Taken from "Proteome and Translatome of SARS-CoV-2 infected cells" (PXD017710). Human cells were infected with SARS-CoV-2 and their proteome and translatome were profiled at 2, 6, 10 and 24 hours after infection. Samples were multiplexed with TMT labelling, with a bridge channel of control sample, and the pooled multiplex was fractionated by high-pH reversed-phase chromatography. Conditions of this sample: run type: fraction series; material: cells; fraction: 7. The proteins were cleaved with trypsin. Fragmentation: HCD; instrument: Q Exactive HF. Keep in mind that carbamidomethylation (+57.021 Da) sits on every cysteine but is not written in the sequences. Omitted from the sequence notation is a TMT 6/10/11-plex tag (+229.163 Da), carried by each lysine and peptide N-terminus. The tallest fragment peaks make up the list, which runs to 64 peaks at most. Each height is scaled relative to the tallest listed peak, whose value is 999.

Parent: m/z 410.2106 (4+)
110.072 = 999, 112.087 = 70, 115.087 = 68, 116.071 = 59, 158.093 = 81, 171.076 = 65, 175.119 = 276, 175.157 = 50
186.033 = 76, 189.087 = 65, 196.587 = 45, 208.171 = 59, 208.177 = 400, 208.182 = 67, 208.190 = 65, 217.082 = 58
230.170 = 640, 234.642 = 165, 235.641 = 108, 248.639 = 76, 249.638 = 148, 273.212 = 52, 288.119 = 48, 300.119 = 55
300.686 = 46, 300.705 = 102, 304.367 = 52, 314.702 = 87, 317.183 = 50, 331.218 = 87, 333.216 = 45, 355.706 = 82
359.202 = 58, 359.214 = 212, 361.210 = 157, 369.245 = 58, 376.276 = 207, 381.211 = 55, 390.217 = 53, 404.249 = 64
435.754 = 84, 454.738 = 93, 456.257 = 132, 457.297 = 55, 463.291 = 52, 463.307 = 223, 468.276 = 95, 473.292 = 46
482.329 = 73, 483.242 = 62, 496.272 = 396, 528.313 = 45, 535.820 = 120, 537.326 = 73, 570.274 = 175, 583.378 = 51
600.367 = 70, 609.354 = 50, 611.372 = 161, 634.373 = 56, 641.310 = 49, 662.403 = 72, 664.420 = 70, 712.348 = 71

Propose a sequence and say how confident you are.
* EHLTSEAASGNHR (99%)

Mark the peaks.
| m/z | ion |
|---|---|
| 110.072 | Imm-H |
| 112.087 | Imm-R-NH3 |
| 158.093 | y1-NH3+ |
| 175.119 | y1+ |
| 230.170 | cleaved tag |
| 248.639 | b2++ |
| 288.119 | SEA internal |
| 331.218 | a1+ |
| 355.706 | b4++ |
| 359.214 | b1+ |
| 390.217 | b5-H2O++ |
| 454.738 | b6-H2O++ |
| 468.276 | a2+ |
| 483.242 | y4+ |
| 496.272 | b2+ |
| 570.274 | y5+ |
| 609.354 | b3+ |
| 641.310 | y6+ |
| 712.348 | y7+ |

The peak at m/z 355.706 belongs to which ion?
At m/z 355.706 the ion is b4++, which denotes the first 4 residues (EHLT), charge 2+.

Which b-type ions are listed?
b1, b2, b3 and b4.

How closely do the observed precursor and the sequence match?
Expected m/z 410.2103; deviation +0.8 ppm.